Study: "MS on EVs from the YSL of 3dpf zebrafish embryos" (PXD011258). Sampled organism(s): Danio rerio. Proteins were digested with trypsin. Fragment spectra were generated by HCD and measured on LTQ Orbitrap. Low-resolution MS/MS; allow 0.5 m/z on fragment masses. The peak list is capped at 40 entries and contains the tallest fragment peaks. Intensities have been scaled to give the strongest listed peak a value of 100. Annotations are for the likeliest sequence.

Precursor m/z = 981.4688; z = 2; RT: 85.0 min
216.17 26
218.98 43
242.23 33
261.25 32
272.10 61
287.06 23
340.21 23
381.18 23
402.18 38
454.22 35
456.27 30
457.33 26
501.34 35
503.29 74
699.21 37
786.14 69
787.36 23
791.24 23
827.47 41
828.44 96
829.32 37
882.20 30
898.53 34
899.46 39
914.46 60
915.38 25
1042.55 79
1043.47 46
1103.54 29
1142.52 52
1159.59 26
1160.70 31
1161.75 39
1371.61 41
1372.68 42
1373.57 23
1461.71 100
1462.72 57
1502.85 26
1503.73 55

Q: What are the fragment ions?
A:
272.10	y2
456.27	y4
699.21	y6
786.14	y7
914.46	y8
1042.55	y9
1371.61	y12
1502.85	y13
218.98	b2
1159.59	b10-NH3
915.38	y8 iso1
1043.47	y9 iso1
1372.68	y12 iso1

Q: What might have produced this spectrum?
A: AFLQMDDVQQSQDALPR (confidence 99%)

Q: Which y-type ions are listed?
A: y2, y4, y6, y7, y8, y9, y12 and y13.

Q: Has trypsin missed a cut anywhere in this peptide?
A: No site was missed.